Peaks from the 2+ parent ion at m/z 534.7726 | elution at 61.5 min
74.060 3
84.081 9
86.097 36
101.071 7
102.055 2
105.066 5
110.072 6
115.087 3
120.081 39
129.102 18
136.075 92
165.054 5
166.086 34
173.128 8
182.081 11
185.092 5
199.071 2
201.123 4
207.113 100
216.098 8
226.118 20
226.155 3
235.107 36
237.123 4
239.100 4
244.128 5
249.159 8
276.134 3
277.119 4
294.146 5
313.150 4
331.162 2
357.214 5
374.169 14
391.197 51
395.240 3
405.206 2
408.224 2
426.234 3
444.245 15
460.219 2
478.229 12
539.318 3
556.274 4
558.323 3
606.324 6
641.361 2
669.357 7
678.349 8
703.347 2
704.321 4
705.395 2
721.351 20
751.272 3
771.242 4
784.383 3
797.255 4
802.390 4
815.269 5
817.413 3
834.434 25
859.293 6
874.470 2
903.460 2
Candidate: AYLDKSPQF 99%
Modifications: none | Calculated mass: 1067.5288 Da | Precursor mass error: +1.8 ppm | Matched intensity: 79% | Bond coverage: 7 of 8 | Source protein: ATP-dependent RNA helicase DHX29 (DHX29, Q7Z478) | Position in protein: 855-863 | Taxon: Homo sapiens | Order not fixed by the main ion series: A1-Y2
Ions assigned:
74.060 3 ?
84.081 9 immonium K-NH3
86.097 36 immonium L/I
101.071 7 immonium Q
102.055 2 ?
105.066 5 ?
110.072 6 ?
115.087 3 ?
120.081 39 immonium F
129.102 18 ?
136.075 92 immonium Y
165.054 5 ?
166.086 34 y1
173.128 8 ?
182.081 11 ?
185.092 5 internal SP
199.071 2 ?
201.123 4 ?
207.113 100 a2
216.098 8 ?
226.118 20 internal PQ
226.155 3 ?
235.107 36 b2
237.123 4 ?
239.100 4 ?
244.128 5 internal DK
249.159 8 ?
276.134 3 y2-H2O
277.119 4 y2-NH3
294.146 5 y2
313.150 4 internal SPQ
331.162 2 b6-NH3++
357.214 5 internal LDK
374.169 14 y3-NH3
391.197 51 y3
395.240 3 ?
405.206 2 ?
408.224 2 ?
426.234 3 ?
444.245 15 internal LDKS
460.219 2 y4-H2O
478.229 12 y4
539.318 3 ?
556.274 4 ?
558.323 3 ?
606.324 6 y5
641.361 2 ?
669.357 7 ?
678.349 8 b6
703.347 2 y6-H2O
704.321 4 y6-NH3
705.395 2 ?
721.351 20 y6
751.272 3 ?
771.242 4 ?
784.383 3 ?
797.255 4 ?
802.390 4 ?
815.269 5 ?
817.413 3 y7-NH3
834.434 25 y7
859.293 6 ?
874.470 2 ?
903.460 2 b8

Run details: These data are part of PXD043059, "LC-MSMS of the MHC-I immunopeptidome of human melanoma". Species sampled: Homo sapiens. The sample: extract: MHC class I immunoprecipitated peptides. The peptides went into the measurement without being digested by a protease. Acquisition instrument: orbitrap.